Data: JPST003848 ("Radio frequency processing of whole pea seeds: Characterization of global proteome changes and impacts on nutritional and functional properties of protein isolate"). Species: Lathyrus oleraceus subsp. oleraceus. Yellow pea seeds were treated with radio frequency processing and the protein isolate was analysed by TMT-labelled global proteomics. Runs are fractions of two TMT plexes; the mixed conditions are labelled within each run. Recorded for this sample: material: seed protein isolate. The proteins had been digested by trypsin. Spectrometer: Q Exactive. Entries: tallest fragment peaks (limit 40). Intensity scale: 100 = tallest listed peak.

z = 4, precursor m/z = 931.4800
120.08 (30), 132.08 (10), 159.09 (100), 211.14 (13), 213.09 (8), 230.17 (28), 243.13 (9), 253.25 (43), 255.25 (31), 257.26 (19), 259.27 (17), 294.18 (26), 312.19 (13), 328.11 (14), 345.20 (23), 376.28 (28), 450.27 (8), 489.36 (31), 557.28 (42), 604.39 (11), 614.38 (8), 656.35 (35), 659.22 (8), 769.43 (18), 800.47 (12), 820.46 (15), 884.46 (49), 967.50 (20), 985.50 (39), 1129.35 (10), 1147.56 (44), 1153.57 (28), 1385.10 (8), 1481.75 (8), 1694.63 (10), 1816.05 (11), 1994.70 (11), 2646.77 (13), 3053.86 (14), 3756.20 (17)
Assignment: (+229.16)-DPDVLDTWFSSGLFPLTVLGWPDDSEDLK(+229.16) (prob. 0.90)
Modifications: a TMT 6/10/11-plex tag on the N-terminus and a TMT 6/10/11-plex tag on K29; Formula: C167[13C]8H258N34[15N]2O53; Theoretical neutral mass: 3721.8809 Da; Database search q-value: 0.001; Protein: Valine--tRNA ligase, mitochondrial (KIW84_065453, A0A9D4WEE0); Taxon: Pisum sativum; Neutral mass: 3721.891 Da; Stretches of unproven order: P2-D3, W8-W21, P22-D24, S25-E26
Assigned peaks:
159.09 → imm. W
884.46 → b6
1147.56 → y8
557.28 → b3
985.50 → b7
656.35 → b4
489.36 → y2
120.08 → imm. F
376.28 → y1
230.17 → cleaved tag
1153.57 → b8-H2O
294.18 → y3-NH3 2+
345.20 → b1
967.50 → b7-H2O
769.43 → b5
820.46 → y5
328.11 → internal PDD
211.14 → internal PL
312.19 → internal PLT
604.39 → y3
659.22 → internal PDDSED
213.09 → internal PD